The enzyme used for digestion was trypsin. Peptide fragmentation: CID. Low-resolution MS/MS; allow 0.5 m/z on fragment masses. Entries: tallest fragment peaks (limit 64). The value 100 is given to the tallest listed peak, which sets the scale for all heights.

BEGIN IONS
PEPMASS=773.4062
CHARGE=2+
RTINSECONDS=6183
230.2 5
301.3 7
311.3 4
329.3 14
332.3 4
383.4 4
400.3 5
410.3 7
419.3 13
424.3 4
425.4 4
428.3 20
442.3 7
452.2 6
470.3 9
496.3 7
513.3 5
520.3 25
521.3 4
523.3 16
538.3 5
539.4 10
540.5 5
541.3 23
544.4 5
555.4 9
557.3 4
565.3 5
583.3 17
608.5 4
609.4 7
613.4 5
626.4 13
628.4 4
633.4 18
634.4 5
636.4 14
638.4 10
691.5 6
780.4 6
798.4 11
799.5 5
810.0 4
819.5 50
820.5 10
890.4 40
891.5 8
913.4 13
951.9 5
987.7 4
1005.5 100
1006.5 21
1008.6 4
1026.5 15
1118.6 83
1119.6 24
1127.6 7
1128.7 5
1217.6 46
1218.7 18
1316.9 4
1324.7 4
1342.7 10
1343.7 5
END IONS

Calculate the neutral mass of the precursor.
Subtract 1.00728 from the m/z and multiply the result by 2: 1544.798 Da.

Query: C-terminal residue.
Lysine, i.e. K.

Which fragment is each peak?
y4 = 332.3; y5 +S = 419.3; y6 +T = 520.3; y7 +I = 633.4; y9 +AD = 819.5; y10 +A = 890.4; y11 +D = 1005.5; y12 +L = 1118.6; y13 +V = 1217.6; y13(2+) = 609.4; b3 +TGA = 230.2; b4 +V = 329.3; b5 +V = 428.3; b6 +L = 541.3; b9 +DAA = 798.4; b10 +D = 913.4; b11 +I = 1026.5; b12 +T = 1127.6; b15 +SGA = 1342.7; b4-H2O = 311.3; b5-H2O = 410.3; b6-H2O = 523.3; b7-H2O = 638.4; b9-H2O = 780.4; b11-H2O = 1008.6; b15-H2O = 1324.7; a4 = 301.3; a5 = 400.3; a6 = 513.3; a7 = 628.4; y6 13C = 521.3; y7 13C = 634.4; b9 13C = 799.5; y9 13C = 820.5; y10 13C = 891.5; y11 13C = 1006.5; y12 13C = 1119.6; b12 13C = 1128.7; y13 13C = 1218.7; b15 13C = 1343.7

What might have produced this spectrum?
TGAVVLDAADITSGAGK
P(correct): 99%

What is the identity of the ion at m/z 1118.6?
Ion: y12. m/z: 1118.6. Corresponds to the last 12 residues (LDAADITSGAGK), charge 1+.